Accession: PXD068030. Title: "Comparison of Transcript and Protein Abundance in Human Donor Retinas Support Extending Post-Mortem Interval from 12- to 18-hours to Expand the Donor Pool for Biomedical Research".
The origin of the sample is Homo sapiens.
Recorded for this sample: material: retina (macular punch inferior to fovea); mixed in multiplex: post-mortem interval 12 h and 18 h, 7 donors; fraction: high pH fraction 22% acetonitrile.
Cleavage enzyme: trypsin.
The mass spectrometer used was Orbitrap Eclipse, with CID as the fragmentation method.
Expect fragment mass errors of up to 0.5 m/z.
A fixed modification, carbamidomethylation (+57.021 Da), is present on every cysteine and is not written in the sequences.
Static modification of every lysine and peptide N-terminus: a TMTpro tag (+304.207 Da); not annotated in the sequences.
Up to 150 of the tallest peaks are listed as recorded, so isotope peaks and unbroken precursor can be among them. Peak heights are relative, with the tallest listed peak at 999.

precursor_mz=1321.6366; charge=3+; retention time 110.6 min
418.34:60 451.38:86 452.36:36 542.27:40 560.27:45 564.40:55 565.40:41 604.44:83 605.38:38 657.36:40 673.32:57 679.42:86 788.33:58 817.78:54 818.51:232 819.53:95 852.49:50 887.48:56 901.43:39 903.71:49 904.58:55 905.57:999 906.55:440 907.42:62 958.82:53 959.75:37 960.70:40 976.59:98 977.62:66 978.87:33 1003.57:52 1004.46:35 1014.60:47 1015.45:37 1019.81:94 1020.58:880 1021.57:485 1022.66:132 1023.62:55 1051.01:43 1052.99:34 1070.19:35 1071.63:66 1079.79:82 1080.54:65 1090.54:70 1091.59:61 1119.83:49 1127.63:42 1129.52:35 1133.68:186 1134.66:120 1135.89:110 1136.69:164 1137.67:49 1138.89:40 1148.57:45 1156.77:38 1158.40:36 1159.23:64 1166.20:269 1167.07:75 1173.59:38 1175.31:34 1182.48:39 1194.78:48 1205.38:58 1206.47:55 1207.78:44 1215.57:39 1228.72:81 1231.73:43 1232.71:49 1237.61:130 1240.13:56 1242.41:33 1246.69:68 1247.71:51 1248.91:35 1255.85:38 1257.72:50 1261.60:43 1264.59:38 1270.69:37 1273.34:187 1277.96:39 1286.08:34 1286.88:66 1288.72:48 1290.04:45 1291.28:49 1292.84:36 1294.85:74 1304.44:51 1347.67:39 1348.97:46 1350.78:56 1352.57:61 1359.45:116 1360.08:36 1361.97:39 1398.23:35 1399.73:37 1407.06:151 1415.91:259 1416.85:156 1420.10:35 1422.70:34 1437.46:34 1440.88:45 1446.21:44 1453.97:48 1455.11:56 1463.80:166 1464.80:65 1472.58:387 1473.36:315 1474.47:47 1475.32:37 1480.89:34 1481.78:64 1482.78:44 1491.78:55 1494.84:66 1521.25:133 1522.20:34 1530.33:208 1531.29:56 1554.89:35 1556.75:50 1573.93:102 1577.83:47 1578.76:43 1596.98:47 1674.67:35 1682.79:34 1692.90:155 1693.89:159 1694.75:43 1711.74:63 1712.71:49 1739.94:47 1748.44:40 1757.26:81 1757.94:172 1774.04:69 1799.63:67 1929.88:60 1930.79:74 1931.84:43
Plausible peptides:
1. LWTLSANDM(ox)EDDSMDLIDSDELLDPEDLK (confidence 0.80)
2. LWTLSANDMEDDSM(ox)DLIDSDELLDPEDLK (confidence 0.15)
The fragments leave the site open.
Measured neutral mass: 3961.888 Da
Peak assignments under the best match:
mz,ion
418.34,b1
451.38,y1
452.36,y1 M+1
564.40,y2
604.44,b2
605.38,b2 M+1
679.42,y3
818.51,b4
819.53,b4 M+1
905.57,y5 or b5
976.59,b6
977.62,b6 M+1
1003.57,y6-NH3
1004.46,y6-NH3 M+1
1020.58,y6
1021.57,y6 M+1
1079.79,b16++
1133.68,y7
1134.66,y7 M+1
1228.72,y8-H2O
1246.69,y8
1247.71,y8 M+1
1359.45,b21++
1415.91,b22++
1472.58,b23++
1481.78,b10
1482.78,b10 M+1
1577.83,y11
1692.90,y12
1693.89,y12 M+1
1711.74,b12
1712.71,b12 M+1
1757.26,b28++
1929.88,b14
1930.79,b14 M+1